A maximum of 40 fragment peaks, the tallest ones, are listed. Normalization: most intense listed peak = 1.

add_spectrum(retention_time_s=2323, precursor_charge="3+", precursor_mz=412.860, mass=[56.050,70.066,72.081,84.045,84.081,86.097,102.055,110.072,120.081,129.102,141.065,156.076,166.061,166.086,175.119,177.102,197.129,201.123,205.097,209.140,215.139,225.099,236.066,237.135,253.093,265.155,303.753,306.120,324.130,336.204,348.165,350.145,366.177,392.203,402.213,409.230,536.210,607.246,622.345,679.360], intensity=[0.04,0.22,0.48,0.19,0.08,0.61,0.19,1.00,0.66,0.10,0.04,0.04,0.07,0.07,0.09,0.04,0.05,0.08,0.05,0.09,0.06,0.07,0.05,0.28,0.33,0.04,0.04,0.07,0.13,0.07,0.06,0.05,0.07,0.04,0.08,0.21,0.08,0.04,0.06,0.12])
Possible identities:
#1 ADHPDAEVHVF (probable, 85%)
Modifications: none | Calculated monoisotopic mass: 1235.5571 Da | Explained intensity: 69% | Cleavages seen: 6 of 10 | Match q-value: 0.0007 | Measured neutral mass: 1235.558 Da | Stretches of unproven order: A1-H3, P4-D5, E7-V8
Ion assignments: 70.066: imm P | 72.081: imm V | 84.045: imm E-H2O | 102.055: imm E | 110.072: imm H | 120.081: imm F | 166.086: y1 | 209.140: int. VH-CO | 225.099: int. DH-CO | 237.135: int. VH | 253.093: int. DH | 265.155: y2 | 306.120: b3-H2O | 324.130: b3 | 336.204: int. VHV | 348.165: int. EVH-H2O | 350.145: int. DHP | 366.177: int. EVH | 402.213: y3 | 536.210: b5 | 607.246: b6

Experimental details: Organism: Fructobacillus tropaeoli. Conditions of this sample: strain: CRL 2034; material: cell-free extract; medium: MRSf; time: 24 h growth; extract: size-exclusion chromatography selenium peak fraction, trypsin digest. The protein sample was treated with trypsin for digestion. Spectra were acquired by HCD fragmentation; the instrument was Q Exactive HF.